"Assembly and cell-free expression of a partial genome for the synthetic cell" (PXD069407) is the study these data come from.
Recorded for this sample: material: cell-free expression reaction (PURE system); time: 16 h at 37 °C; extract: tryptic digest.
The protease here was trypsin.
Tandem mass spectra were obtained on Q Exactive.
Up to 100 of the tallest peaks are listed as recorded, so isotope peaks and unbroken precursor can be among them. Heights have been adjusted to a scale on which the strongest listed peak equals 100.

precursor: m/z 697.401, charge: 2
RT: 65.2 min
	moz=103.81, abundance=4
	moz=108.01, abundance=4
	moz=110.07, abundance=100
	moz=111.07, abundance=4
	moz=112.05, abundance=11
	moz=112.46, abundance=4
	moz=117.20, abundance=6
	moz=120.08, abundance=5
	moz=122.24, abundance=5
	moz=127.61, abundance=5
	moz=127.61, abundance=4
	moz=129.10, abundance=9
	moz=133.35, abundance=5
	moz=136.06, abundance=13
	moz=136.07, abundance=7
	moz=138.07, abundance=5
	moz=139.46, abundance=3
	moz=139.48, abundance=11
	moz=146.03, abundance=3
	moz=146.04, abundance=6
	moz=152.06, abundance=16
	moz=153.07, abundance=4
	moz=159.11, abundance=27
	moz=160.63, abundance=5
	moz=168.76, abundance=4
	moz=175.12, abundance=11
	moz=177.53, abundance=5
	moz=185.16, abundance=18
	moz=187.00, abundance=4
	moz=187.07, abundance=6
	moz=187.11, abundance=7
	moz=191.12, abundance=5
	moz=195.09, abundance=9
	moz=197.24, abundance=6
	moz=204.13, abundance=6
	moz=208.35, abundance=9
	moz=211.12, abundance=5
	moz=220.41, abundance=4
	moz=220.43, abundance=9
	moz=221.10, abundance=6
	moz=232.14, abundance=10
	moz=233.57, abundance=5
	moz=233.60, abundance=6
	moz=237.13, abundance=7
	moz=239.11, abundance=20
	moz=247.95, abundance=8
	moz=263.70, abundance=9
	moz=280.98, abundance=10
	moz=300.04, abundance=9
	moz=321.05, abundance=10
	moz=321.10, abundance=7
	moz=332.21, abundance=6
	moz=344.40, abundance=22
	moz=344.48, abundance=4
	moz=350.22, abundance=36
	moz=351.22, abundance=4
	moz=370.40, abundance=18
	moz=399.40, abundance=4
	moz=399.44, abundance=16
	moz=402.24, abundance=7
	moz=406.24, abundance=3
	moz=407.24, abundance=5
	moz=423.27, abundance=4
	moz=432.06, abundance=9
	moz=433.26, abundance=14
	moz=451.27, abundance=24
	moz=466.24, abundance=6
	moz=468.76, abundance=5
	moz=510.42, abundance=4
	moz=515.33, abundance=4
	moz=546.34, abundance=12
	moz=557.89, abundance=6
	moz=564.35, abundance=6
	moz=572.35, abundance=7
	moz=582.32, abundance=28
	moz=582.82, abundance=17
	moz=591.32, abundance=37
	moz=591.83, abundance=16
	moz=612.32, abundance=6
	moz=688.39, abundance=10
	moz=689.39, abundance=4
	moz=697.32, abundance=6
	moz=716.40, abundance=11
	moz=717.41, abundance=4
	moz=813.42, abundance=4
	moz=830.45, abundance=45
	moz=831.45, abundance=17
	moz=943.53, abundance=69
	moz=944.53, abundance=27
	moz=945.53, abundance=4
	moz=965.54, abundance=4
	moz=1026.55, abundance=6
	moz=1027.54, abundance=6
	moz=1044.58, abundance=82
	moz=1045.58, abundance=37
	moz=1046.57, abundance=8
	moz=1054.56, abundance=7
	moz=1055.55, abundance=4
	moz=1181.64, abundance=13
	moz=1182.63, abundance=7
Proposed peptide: LVHTLNGSGLAVGR
Certainty: 0.99
Modified residues: none; Chemical formula: C60H104N20O18; Calculated monoisotopic mass: 1392.7837 Da; Cleavages seen: 10 of 13; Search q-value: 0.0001; Source protein: Serine--tRNA ligase (serS, P0A8L3); Location: 384-397; Residues the ladder does not order: L1-V2, G7-S8, A11-V12
What each peak is: 110.07 imm H; 111.07 imm H M+1; 175.12 y1; 185.16 a2; 211.12 HT-CO internal; 221.10 HT-H2O internal; 232.14 y2; 237.13 VH internal; 239.11 HT internal; 332.21 b3-H2O; 350.22 b3; 351.22 b3 M+1; 402.24 y4; 423.27 a4; 433.26 b4-H2O; 451.27 b4; 466.24 HTLN internal; 515.33 y5; 546.34 b5-H2O; 564.35 b5; 572.35 y6; 582.32 y12-H2O++; 582.82 y12-H2O++ M+1; 591.32 y12++; 591.83 y12++ M+1; 688.39 p-H2O++; 716.40 y8; 717.41 y8 M+1; 813.42 y9-NH3; 830.45 y9; 831.45 y9 M+1; 943.53 y10; 944.53 y10 M+1; 945.53 y10 M+2; 1026.55 y11-H2O; 1027.54 y11-NH3; 1044.58 y11; 1045.58 y11 M+1; 1046.57 b11-NH3; 1181.64 y12